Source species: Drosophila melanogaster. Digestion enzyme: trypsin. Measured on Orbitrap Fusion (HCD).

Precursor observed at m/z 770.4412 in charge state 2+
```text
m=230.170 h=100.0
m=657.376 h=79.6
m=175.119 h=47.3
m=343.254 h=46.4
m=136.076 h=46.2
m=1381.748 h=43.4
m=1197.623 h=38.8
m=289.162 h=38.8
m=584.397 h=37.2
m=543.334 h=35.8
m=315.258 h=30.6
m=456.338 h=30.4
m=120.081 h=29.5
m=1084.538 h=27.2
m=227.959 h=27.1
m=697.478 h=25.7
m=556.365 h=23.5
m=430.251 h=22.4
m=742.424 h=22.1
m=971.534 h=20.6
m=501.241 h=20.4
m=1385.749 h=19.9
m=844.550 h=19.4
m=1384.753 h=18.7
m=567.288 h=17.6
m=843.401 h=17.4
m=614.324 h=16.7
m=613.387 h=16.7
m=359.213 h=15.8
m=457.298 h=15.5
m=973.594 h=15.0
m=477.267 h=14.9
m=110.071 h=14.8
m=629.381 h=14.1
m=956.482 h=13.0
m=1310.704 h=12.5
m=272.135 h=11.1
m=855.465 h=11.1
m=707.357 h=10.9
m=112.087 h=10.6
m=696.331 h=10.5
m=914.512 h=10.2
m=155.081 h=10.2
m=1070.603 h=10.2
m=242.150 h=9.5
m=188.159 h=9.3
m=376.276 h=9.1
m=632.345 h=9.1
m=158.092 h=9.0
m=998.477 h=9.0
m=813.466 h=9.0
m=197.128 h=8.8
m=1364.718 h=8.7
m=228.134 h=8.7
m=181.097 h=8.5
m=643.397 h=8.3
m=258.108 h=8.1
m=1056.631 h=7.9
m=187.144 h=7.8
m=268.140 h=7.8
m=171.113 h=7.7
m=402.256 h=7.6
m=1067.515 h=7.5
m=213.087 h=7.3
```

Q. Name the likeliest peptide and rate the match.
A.
1. [TMT6plex]-LIQIFETYQR (0.99)

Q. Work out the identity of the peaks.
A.
immonium R-NH3: 112.087
immonium F: 120.081
immonium Y: 136.076
y1-NH3: 158.092
y1: 175.119
whole tag: 230.170
a1: 315.258
b1: 343.254
b2: 456.338
y4: 567.288
b3: 584.397
y5: 696.331
b4: 697.478
y6: 843.401
b5: 844.550
y7: 956.482
b6: 973.594
b7-H2O: 1056.631
y8-NH3: 1067.515
y8: 1084.538
y9: 1197.623

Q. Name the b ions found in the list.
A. b1, b2, b3, b4, b5 and b6.

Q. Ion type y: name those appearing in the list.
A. y1, y4, y5, y6, y7, y8 and y9.